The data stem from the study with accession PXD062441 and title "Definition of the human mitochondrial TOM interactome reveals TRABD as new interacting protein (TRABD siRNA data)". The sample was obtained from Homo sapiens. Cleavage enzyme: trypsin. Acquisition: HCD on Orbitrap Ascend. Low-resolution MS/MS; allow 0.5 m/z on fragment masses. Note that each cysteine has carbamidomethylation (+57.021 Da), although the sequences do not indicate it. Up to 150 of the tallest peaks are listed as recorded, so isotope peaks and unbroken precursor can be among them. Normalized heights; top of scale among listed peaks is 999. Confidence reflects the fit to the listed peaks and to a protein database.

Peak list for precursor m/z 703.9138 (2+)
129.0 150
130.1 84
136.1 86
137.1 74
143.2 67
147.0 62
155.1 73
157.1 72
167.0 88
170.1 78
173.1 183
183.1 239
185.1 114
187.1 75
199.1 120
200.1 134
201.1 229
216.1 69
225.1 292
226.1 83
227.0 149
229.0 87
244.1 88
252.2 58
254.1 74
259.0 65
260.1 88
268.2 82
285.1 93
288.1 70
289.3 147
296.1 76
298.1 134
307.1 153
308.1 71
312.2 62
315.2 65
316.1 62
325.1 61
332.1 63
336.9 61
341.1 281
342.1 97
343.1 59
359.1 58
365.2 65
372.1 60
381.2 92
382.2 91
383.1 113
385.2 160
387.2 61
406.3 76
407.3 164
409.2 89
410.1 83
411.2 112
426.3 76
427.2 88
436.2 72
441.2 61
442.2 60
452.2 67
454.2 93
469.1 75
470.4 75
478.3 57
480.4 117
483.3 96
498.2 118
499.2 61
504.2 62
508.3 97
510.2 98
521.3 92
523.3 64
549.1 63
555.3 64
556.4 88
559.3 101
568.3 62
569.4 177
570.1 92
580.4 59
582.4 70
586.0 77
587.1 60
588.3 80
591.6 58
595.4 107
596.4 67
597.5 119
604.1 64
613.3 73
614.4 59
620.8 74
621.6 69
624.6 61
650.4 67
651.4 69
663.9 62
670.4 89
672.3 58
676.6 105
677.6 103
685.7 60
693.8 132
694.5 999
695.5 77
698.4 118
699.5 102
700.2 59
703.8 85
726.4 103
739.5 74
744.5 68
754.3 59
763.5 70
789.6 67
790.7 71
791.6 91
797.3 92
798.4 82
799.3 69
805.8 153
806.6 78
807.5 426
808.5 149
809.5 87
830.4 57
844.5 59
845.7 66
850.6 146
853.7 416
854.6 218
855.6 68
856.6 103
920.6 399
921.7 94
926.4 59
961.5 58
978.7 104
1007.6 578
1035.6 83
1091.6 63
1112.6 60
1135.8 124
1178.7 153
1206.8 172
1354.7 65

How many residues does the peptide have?
The peptide is 13 residues long.

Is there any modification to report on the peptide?
Yes, this peptide has a heavy SILAC label on R13.

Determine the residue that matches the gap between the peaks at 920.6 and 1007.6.
Gap: 87.0 | Match: serine (S) | Residue mass: 87.0

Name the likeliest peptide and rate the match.
  VTAQSIIPGILER[Label:13C(6)15N(4)]: high, 99%

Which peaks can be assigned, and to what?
[(694.5, "y6"), (1007.6, "y9"), (807.5, "y7"), (920.6, "y8"), (183.1, "b2-H2O"), (201.1, "b2"), (173.1, "a2"), (1206.8, "y11"), (808.5, "y7+i"), (850.6, "b9-NH3"), (1135.8, "y10"), (597.5, "y5"), (185.1, "y1"), (383.1, "b4-NH3"), (921.7, "y8+i"), (244.1, "a3"), (427.2, "y3"), (470.4, "b5-NH3"), (582.4, "b6-H2O"), (789.6, "y7-H2O"), (580.4, "y5-NH3")]

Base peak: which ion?
That's y6 at m/z 694.5, in other words the last 6 residues (PGILER), charge 1+.

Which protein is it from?
Clustered mitochondria protein homolog (CLUH, O75153), residues 482 to 494.

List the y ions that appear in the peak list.
y1, y3, y5, y6, y7, y8, y9, y10 and y11.

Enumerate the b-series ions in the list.
b2.